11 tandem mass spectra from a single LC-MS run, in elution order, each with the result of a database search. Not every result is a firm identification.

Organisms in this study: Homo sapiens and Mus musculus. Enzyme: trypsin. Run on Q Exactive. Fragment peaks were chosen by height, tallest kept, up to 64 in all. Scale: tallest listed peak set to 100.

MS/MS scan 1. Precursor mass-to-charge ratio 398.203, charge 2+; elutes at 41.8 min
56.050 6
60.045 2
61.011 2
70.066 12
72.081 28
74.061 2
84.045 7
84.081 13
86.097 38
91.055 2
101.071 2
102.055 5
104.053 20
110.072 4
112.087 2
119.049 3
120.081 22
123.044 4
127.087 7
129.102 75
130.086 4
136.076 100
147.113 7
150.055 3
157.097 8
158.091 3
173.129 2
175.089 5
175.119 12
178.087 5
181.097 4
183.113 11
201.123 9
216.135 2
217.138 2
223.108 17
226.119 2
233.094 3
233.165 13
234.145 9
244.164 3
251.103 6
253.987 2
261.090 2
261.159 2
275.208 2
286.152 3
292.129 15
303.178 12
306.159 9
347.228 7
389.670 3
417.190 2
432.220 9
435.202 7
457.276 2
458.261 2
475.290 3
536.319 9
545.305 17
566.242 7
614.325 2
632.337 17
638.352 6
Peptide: YSNGNIK
How sure: 70%
Precursor neutral mass: 794.391 Da
Fragment matches: 147.113: y1+, 216.135: y4++, 545.305: y5+, 632.337: y6+, 251.103: b2+, 129.102: y1-H2O+, 130.086: y1-NH3+, 614.325: y6-H2O+, 233.094: b2-H2O+, 223.108: a2+, 60.045: Imm-S, 84.081: Imm-K-NH3, 86.097: Imm-L/I, 136.076: Imm-Y

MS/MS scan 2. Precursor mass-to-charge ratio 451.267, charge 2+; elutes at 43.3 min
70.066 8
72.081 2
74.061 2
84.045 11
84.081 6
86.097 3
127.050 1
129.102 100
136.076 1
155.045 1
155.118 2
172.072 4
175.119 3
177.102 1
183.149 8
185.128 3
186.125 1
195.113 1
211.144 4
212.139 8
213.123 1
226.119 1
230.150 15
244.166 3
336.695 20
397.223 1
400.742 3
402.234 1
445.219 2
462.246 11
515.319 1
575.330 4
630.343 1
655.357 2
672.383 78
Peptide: none found
Precursor neutral mass: 900.519 Da

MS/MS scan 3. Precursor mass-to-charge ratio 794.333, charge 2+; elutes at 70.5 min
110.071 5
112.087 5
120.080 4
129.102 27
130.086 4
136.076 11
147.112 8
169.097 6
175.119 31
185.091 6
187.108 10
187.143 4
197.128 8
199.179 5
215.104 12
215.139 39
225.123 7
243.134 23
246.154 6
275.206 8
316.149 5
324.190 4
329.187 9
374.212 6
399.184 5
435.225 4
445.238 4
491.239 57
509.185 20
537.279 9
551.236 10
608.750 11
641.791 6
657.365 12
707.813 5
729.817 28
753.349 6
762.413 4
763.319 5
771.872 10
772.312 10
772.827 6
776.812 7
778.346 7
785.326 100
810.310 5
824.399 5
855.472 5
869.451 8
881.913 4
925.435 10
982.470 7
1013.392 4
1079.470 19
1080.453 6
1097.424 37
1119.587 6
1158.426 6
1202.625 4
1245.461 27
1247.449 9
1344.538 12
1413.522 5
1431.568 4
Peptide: unassigned
Precursor neutral mass: 1586.651 Da

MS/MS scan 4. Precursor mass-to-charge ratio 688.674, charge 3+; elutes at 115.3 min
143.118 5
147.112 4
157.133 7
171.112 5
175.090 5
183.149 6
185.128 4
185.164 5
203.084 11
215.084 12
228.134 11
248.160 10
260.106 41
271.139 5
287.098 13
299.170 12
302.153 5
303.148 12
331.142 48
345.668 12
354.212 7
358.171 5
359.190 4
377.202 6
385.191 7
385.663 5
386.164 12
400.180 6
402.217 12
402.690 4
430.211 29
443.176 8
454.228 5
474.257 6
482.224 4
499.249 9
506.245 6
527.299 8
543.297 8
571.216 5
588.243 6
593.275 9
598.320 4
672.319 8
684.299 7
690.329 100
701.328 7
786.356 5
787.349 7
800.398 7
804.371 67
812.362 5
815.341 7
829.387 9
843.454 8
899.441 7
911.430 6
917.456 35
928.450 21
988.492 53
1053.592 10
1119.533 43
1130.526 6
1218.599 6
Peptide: unidentified
Precursor neutral mass: 2063.000 Da

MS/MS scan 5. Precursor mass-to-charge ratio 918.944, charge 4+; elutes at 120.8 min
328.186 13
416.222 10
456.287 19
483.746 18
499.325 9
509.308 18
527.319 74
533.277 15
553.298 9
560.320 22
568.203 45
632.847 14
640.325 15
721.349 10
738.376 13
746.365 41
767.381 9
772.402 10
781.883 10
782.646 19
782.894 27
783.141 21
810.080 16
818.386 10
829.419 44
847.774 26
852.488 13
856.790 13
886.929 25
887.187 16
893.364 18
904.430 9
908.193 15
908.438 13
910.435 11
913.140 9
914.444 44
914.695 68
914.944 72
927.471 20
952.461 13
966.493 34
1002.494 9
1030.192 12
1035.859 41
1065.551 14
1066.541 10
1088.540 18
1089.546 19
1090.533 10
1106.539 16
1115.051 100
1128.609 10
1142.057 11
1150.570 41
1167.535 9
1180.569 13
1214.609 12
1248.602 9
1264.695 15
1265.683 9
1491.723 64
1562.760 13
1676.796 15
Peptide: unknown
Precursor neutral mass: 3671.747 Da

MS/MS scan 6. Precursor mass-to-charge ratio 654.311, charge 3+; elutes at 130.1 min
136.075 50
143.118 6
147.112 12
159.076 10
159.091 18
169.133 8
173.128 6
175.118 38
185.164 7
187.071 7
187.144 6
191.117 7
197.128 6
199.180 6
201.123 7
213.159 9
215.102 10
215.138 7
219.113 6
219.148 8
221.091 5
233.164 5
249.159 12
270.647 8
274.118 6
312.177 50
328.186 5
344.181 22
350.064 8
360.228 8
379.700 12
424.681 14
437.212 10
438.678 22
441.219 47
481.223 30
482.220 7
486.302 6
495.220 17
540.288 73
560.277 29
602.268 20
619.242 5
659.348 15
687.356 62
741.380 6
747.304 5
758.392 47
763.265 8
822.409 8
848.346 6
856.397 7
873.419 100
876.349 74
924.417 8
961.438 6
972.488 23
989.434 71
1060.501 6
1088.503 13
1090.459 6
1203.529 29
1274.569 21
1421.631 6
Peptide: [Acetyl]-YGPQTQLEEDAITPNDK
How sure: 85%
Theoretical neutral mass: 1959.9062 Da; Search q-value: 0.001; Source protein: Probable tRNA (uracil-O(2)-)-methyltransferase (TRMT44, Q8IYL2); Residues: 394-410; Precursor neutral mass: 1959.911 Da; Order taken from the database: Y1-E9, I12-D16
Fragment matches: 147.112: y1+, 687.356: y6+, 344.181: y6++, 758.392: y7+, 379.700: y7++, 873.419: y8+, 437.212: y8++, 741.380: y7-NH3+, 856.397: y8-NH3+, 136.075: Imm-Y

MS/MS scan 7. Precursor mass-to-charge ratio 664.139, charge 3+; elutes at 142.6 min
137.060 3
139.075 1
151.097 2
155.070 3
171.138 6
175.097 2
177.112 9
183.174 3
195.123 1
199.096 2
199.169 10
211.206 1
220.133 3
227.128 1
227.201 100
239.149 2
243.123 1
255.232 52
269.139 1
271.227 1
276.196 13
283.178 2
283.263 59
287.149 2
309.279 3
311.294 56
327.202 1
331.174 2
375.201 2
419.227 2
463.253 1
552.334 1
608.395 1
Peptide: unidentified
Precursor neutral mass: 1989.395 Da

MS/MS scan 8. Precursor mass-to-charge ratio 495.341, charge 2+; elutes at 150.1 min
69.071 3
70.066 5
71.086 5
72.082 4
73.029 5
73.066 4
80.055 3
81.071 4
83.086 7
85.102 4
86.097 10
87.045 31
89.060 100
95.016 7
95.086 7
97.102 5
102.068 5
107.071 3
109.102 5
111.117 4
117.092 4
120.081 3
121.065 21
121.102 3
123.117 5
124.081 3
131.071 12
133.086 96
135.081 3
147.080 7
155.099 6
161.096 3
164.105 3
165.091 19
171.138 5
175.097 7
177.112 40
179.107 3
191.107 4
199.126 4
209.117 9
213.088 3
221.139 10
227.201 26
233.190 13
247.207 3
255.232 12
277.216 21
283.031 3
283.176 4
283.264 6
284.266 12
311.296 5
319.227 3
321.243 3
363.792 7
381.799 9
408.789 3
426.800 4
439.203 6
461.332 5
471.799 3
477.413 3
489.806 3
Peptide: no reliable match
Precursor neutral mass: 988.667 Da

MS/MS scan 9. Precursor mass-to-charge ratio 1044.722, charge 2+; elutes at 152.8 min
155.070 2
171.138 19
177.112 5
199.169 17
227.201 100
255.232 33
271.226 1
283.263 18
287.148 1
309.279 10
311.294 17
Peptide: unidentified
Precursor neutral mass: 2087.429 Da

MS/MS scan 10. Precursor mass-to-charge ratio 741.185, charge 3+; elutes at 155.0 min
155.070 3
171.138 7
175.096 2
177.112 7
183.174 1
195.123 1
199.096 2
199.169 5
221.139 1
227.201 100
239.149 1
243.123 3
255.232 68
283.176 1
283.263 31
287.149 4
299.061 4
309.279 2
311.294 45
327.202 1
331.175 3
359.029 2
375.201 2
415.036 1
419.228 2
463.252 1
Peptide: no peptide assigned
Precursor neutral mass: 2220.533 Da

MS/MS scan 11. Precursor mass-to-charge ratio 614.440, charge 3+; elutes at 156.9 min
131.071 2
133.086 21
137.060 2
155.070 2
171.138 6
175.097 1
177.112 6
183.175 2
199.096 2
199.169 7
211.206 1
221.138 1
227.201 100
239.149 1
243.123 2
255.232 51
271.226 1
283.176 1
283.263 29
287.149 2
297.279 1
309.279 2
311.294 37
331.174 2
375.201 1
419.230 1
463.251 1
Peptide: no peptide assigned
Precursor neutral mass: 1840.298 Da